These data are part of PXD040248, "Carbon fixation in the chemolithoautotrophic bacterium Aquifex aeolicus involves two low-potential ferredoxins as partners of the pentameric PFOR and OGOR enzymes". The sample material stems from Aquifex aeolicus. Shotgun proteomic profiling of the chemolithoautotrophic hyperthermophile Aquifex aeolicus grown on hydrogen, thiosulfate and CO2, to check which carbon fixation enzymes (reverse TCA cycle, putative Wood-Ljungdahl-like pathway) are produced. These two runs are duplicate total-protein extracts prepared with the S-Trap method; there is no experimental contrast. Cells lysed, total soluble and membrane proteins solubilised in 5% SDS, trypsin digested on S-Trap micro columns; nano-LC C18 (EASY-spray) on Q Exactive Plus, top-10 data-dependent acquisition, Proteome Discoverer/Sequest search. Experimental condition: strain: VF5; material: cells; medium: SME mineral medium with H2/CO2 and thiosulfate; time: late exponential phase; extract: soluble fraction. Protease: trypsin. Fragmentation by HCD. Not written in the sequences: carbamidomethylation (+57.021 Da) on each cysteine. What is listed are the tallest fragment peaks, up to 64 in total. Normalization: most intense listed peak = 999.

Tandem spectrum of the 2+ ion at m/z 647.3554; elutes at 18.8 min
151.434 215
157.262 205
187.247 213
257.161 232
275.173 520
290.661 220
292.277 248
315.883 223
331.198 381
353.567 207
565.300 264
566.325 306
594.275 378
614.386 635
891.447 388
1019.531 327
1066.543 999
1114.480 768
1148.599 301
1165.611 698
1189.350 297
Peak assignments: 275.173 = y2, 566.325 = y4, 1066.543 = y8, 1165.611 = y9, 891.447 = b7, 1019.531 = b8, 257.161 = y2-H2O, 1148.599 = y9-NH3, 565.300 = b9-H2O++
Sequence: KVEEEIYKQK
Confidence: confident
Competing matches: none in contention
PTMs: none | Molecular formula: C58H96N14O19 | Intensity explained: 50% | Bonds covered: 5 of 9 | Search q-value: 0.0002 | Protein: citrate synthase (unknown stereospecificity) (gltA, O66541) | Position in protein: 172-181 | Organism: Aquifex aeolicus | Measured neutral mass: 1292.696 Da